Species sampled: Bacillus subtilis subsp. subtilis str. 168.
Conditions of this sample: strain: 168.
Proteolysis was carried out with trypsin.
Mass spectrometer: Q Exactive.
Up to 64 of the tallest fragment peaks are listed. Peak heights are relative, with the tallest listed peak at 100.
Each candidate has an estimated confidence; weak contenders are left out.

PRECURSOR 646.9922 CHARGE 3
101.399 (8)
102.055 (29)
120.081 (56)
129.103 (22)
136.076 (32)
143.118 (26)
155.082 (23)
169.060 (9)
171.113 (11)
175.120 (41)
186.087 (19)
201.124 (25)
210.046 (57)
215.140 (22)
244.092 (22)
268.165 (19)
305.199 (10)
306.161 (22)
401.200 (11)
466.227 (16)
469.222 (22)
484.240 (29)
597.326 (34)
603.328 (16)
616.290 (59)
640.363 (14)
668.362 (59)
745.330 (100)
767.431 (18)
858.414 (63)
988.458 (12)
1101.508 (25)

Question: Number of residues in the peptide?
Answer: Peptide length = 17 residues.

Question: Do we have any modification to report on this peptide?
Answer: Negative.

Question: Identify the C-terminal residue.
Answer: R (arginine).

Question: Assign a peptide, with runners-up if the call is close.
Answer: PGISEIAVANELEFYMR (99%)

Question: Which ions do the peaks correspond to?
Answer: 102.06: immonium E, 120.08: immonium F, 136.08: immonium Y, 143.12: internal GI-CO, 155.08: b2, 171.11: internal GI, 175.12: y1, 186.09: internal AN, 201.12: internal IS, 244.09: internal NE, 268.17: b3, 306.16: y2, 466.23: b5-H2O, 469.22: y3, 484.24: b5, 597.33: b6, 616.29: y4, 640.36: a7, 668.36: b7, 745.33: y5, 767.43: b8, 858.41: y6, 1101.51: y8